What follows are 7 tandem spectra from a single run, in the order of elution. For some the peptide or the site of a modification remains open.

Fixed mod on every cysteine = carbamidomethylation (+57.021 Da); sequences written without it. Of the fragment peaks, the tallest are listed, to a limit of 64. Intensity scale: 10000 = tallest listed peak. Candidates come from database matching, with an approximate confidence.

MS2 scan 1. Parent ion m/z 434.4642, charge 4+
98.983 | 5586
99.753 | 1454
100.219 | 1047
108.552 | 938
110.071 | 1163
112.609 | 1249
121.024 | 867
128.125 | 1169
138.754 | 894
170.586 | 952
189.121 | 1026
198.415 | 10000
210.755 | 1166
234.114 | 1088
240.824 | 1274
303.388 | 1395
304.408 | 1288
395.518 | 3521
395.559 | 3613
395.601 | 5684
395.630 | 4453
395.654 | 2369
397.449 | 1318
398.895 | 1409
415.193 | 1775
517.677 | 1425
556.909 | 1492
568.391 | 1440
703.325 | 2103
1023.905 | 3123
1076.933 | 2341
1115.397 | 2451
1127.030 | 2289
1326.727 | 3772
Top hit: none found
Measured neutral mass: 1733.828 Da

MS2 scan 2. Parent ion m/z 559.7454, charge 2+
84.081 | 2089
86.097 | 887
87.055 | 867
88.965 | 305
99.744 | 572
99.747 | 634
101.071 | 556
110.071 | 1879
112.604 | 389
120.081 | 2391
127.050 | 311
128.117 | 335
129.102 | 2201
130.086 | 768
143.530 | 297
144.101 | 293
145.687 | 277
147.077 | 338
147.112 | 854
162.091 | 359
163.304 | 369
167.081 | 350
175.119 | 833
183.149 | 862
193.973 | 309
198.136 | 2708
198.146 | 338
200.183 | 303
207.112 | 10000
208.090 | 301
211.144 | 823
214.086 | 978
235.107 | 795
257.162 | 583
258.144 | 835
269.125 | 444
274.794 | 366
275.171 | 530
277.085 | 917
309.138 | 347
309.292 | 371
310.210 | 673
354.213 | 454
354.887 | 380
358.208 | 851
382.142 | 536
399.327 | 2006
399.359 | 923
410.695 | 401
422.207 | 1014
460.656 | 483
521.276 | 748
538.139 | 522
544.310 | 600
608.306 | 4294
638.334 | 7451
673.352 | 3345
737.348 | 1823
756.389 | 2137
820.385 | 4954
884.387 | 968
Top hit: no peptide assigned
Measured neutral mass: 1117.476 Da

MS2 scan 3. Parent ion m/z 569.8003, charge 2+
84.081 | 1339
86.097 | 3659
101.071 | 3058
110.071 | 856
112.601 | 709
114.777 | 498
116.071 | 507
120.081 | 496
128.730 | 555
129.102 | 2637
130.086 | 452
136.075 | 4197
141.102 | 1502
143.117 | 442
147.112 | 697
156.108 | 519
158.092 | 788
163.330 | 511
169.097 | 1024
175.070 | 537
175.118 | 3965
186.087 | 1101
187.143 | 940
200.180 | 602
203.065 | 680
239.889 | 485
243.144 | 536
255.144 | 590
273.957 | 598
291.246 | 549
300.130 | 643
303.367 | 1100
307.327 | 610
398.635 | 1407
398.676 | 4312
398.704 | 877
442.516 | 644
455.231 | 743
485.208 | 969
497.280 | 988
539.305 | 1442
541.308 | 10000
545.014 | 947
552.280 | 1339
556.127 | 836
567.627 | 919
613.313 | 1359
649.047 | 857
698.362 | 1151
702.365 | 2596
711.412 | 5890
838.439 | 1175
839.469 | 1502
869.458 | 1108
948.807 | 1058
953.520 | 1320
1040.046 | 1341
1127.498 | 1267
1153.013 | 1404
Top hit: no reliable match
Measured neutral mass: 1137.586 Da

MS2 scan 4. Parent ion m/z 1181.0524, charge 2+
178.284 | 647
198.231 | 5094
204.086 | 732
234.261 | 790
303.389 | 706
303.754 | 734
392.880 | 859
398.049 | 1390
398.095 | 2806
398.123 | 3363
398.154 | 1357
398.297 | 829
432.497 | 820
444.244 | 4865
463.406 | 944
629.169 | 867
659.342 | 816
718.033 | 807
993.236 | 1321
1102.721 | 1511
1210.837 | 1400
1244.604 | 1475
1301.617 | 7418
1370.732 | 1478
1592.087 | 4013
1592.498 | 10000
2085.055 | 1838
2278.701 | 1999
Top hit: M(+15.99)LQDAGWEIGELDDLNTPAEK (confidence 60%)
Measured neutral mass: 2360.090 Da
Labelled peaks: 1301.62 (y12) | 444.24 (y4) | 1244.60 (y11) | 659.34 (y6)

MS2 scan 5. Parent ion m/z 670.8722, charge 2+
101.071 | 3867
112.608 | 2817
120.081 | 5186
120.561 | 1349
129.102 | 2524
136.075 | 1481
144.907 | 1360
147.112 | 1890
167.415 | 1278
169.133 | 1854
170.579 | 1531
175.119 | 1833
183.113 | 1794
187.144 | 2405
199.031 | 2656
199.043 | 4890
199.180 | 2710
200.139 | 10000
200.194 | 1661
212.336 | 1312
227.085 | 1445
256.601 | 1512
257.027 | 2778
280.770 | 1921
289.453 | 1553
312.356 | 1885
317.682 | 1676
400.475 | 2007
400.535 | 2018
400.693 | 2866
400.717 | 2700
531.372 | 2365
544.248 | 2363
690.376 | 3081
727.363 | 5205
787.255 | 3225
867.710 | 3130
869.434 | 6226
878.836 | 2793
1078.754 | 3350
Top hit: no peptide assigned
Measured neutral mass: 1339.730 Da

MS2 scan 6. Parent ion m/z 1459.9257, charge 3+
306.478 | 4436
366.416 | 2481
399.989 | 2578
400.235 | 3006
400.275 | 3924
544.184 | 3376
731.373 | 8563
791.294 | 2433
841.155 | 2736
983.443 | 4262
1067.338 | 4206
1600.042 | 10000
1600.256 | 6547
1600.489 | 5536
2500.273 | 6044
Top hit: no peptide assigned
Measured neutral mass: 4376.755 Da

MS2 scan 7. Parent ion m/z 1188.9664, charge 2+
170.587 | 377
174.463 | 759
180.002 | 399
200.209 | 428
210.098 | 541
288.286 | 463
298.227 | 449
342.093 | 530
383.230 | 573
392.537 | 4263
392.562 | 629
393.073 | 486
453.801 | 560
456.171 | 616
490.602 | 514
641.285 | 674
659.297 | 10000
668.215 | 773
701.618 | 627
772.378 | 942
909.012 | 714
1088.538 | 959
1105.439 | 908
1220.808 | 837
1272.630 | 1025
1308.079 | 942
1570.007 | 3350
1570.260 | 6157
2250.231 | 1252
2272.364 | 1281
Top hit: no confident match
Measured neutral mass: 2375.918 Da

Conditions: The sample material stems from Schistosoma mansoni. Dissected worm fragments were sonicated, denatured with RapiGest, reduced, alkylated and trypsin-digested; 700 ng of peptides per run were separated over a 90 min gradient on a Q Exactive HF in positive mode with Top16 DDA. Recorded for this sample: material: esophageal fragment of adult worm; time: adult, 45 days after mouse infection. The proteins had been digested by trypsin. The instrument used was Q Exactive HF.